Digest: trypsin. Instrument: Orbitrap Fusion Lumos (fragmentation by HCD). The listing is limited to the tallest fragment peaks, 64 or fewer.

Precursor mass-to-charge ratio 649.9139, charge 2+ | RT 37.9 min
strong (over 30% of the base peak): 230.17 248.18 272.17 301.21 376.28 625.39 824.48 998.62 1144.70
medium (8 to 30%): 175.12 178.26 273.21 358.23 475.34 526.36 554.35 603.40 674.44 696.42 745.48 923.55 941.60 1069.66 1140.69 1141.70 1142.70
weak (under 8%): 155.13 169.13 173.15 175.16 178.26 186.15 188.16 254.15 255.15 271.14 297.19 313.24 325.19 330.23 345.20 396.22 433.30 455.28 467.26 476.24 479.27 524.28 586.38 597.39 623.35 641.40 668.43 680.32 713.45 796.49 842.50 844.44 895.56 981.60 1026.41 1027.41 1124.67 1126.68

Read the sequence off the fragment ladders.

A neutral mass of 1297.813 Da follows from the precursor at m/z 649.9139 with charge 2+.

y ions read from the C-terminal end; the starting point is water plus a proton (19.018):
y1 376.28: +357.26 = K(+229.16)
y2 475.34: +99.06 = V
y3 603.40: +128.06 = Q
y4 674.44: +71.04 = A
y5 745.48: +71.04 = A
y7 941.60: +196.12 = a mass that would fit P + V
y8 998.62: +57.02 = G
The gap from the last y ion to the whole peptide (MH+) is 300.20, which corresponds to A with the terminal +229.16

In the b series, reading runs from the N-terminus and begins at a proton (1.007):
b1 301.21: +300.20 = A with the terminal +229.16
b2 358.23: +57.02 = G
b3 455.28: +97.05 = P
b4 554.35: +99.07 = V
b5 625.39: +71.04 = A
b6 696.42: +71.03 = A
b7 824.48: +128.06 = Q
b8 923.55: +99.07 = V
Going from the last b ion to the whole peptide (MH+ minus water): 357.26 = K(+229.16)

The peptide matched here is (tmt)-AGPVAAQVK(tmt); its mass is calculated as 1297.812 Da.

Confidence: high
Matched peaks: 376.28: y1, 475.34: y2, 603.40: y3, 674.44: y4, 745.48: y5, 941.60: y7, 998.62: y8, 301.21: b1, 358.23: b2, 455.28: b3, 554.35: b4, 625.39: b5, 696.42: b6, 824.48: b7, 923.55: b8, 586.38: y3-NH3, 981.60: y8-NH3, 273.21: a1, 330.23: a2, 526.36: a4, 597.39: a5, 668.43: a6, 796.49: a7, 895.56: a8, 641.40: parent-NH3^2+, 254.15: int. GPV, 271.14: int. AAQ, 325.19: int. GPVA, 467.26: int. PVAAQ, 230.17: intact tag